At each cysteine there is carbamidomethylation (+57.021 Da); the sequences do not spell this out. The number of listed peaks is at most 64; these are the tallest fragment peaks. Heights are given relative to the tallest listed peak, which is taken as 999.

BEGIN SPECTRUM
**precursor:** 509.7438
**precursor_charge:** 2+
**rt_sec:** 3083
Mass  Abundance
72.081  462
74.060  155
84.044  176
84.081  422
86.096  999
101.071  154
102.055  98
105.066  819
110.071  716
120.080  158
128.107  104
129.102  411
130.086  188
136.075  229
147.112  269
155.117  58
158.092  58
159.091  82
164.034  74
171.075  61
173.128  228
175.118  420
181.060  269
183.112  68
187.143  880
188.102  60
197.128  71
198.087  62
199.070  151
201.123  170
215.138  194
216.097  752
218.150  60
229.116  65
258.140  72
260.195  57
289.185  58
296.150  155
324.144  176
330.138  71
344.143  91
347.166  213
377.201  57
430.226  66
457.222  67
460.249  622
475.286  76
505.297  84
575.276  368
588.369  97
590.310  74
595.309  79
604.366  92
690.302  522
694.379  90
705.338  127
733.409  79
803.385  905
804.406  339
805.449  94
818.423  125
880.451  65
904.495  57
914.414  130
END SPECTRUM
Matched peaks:
- y1, 175.118
- y3, 347.166
- y4, 460.249
- y5, 575.276
- y6, 690.302
- y7, 803.385
- b2, 216.097
- y1-NH3, 158.092
- y3-NH3, 330.138
- y8-NH3, 914.414
- y8-H2O++, 457.222
- b2-H2O, 198.087
- b2-NH3, 199.070
- a2, 188.102
- internal-LDD, 344.143
- imm. Q-NH3, 84.044
- imm. L/I, 86.096
- imm. Q, 101.071
Top hit: SQLDDIGDR
Certainty: 99%
Not ruled out: none found
Chemical formula: C40H67N13O18
Error: +0.3 ppm
Matched intensity: 41%
Bond coverage: 6 of 8
Precursor neutral mass: 1017.473 Da
Order not fixed by the main ion series: S1-Q2, G7-D8

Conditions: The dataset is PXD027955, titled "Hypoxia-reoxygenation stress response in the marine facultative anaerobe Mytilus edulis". Organism of origin: Mytilus edulis. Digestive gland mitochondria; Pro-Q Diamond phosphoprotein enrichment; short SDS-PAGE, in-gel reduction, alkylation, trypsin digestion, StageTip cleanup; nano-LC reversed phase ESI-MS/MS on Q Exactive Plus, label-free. Digested with trypsin.